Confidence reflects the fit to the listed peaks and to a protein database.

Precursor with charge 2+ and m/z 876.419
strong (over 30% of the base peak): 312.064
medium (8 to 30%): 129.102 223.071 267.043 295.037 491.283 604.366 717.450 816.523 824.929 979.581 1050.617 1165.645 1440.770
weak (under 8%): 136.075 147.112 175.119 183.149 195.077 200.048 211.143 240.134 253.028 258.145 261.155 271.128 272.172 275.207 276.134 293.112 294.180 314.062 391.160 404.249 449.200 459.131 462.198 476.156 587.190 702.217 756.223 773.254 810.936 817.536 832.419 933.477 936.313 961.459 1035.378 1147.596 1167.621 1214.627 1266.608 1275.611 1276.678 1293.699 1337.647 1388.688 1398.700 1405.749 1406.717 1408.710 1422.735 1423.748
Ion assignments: 129.102 y1-H2O+; 136.075 imm. Y; 147.112 y1+; 240.134 internal EK-H2O; 258.145 internal EK; 275.207 y2+; 276.134 internal FQ; 312.064 b2+; 391.160 internal FQD; 404.249 y3+; 449.200 internal DAYV; 459.131 b3+; 462.198 internal FQDA; 491.283 y4+; 587.190 b4+; 604.366 y5+; 702.217 b5+; 717.450 y6+; 756.223 b6-NH3+; 773.254 b6+; 816.523 y7+; 936.313 b7+; 979.581 y8+; 1035.378 b8+; 1050.617 y9+; 1165.645 y10+; 1276.678 y11-NH3+; 1293.699 y11+; 1423.748 y12-NH3+; 1440.770 y12+
Rank 1: C[+57.0215]EFQDAYVLLSEKK, carrying a sodium ion in place of a proton (+21.982 Da) at an undetermined site
Assignment confidence: strong, 90%
Taxon: Mus musculus
Precursor neutral mass: 1750.823 Da

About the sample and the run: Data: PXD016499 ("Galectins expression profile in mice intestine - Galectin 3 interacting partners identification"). The sample under study is from Mus musculus. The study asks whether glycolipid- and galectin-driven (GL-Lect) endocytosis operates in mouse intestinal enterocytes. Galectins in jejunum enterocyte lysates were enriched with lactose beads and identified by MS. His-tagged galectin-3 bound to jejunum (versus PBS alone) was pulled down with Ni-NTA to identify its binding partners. Proteolysis was carried out with trypsin. MS/MS fragmentation: HCD.